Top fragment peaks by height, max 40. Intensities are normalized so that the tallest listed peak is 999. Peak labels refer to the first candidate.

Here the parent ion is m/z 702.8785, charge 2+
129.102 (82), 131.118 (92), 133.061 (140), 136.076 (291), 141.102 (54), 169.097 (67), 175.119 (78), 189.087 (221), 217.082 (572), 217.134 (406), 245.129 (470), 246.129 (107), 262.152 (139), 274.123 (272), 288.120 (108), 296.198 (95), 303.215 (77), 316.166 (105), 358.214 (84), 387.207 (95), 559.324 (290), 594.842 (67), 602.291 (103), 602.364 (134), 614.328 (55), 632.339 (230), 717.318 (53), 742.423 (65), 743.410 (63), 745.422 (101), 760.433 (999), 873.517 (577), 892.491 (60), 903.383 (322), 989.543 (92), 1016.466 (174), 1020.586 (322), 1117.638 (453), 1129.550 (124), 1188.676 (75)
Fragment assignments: 303.215: y2; 602.364: y5; 760.433: y7; 873.517: y8; 1020.586: y9; 1117.638: y10; 559.324: y10^2; 1188.676: y11; 594.842: y11^2; 217.082: b2; 288.120: b3; 129.102: y1-18; 742.423: y7-18; 743.410: y7-17; 189.087: a2; 141.102: int AP-28; 169.097: int AP; 217.134: int PF-28; 245.129: int PF; 316.166: int APF; 358.214: int PFI
Shortlist: {"SEAPFIGTGLERK": 0.99}
Formula: C62H101N17O20 | Monoisotopic mass: 1403.7409 Da | Error: +1.1 ppm | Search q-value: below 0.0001 | Organism: Fusobacterium nucleatum | Order not fixed by the main ion series: S1-E2, G7-T8, G9-E11, R12-K13

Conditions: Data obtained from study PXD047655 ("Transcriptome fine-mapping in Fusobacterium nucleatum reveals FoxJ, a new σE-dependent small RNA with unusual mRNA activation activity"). Sample organism: Fusobacterium nucleatum subsp. nucleatum ATCC 23726. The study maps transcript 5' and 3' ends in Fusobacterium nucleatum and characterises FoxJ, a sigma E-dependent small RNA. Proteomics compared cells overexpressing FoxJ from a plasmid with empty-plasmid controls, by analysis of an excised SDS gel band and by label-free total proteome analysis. Enzyme used for proteolysis: trypsin. Setup: Orbitrap Fusion, HCD.